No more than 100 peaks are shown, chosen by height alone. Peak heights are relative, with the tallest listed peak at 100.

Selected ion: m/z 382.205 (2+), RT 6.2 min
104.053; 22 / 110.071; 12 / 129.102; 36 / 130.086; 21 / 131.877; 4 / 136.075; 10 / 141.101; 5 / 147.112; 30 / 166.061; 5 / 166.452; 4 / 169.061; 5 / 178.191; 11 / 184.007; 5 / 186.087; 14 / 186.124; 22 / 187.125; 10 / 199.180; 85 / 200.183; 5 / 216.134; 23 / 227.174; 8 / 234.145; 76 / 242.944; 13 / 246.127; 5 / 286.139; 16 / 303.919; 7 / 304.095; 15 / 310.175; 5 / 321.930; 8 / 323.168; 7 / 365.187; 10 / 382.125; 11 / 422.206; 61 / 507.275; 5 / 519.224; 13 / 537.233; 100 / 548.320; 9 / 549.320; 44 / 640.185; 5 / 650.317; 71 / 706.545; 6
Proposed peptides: {"LLDGMSK": "99%"}
Formula: C32H58N8O11S | Explained intensity: 72% | Stretches of unproven order: none
Fragment ions: 104.053 is imm(M), 129.102 is y1-H2O+, 130.086 is y1-NH3+, 147.112 is y1+, 199.180 is a2+, 200.183 is a2+ iso1, 216.134 is y2-H2O+, 227.174 is b2+, 234.145 is y2+, 286.139 is internal LDG, 304.095 is internal DGM, 365.187 is y3+, 422.206 is y4+, 519.224 is y5-H2O+, 537.233 is y5+, 650.317 is y6+

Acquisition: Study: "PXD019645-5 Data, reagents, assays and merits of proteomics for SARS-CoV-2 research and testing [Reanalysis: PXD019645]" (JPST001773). Digestion was done with trypsin. Instrument of acquisition: Orbitrap Fusion Lumos.